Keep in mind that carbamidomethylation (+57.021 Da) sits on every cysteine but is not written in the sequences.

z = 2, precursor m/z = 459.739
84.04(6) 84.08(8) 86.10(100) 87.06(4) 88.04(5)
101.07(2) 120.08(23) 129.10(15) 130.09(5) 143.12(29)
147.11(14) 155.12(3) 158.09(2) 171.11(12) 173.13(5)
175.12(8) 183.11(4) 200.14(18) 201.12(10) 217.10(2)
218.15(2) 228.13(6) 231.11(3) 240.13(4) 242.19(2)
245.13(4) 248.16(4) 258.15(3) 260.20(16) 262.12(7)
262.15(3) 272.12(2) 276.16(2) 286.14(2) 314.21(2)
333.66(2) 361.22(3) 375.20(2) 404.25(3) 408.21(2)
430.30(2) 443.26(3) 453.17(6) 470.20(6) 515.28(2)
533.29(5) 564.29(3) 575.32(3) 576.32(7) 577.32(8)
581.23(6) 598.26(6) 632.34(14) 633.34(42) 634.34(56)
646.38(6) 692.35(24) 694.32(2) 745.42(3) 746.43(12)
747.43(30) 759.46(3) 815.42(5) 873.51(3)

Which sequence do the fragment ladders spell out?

The precursor m/z of 459.739 at charge 2+ translates to a neutral mass of 917.463 Da.

The y ladder begins at 19.018 (water plus a proton) and is read from the C-terminus:
y1 147.11: +128.09 = K
y2 260.20: +113.09 = L/I
y(n) 533.29: +273.09 = a stretch of undetermined residues
y(n) 646.38: +113.09 = L/I
y(n) 747.43: +101.05 = T
Subtract the last y ion from the whole peptide (MH+): 171.04 = a stretch of undetermined residues

From these steps alone: [gap 171.04]TL[gap 273.09]LK. L = Leu or Ile.

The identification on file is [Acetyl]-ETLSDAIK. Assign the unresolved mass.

Gap 171.04 -> [Acetyl]-E (171.053)
Gap 273.09 -> SDA (273.096)
Peptide mass: 917.471 Da (calculated).

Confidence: probable, 90%
Peak assignments:
* 84.04 = imm E-H2O
* 84.08 = imm K-NH3
* 86.10 = imm L/I
* 88.04 = imm D
* 129.10 = y1-H2O
* 130.09 = y1-NH3
* 147.11 = y1
* 242.19 = y2-H2O
* 258.15 = y5-H2O++
* 260.20 = y2
* 314.21 = y3-NH3
* 515.28 = y5-H2O
* 533.29 = y5
* 646.38 = y6
* 747.43 = y7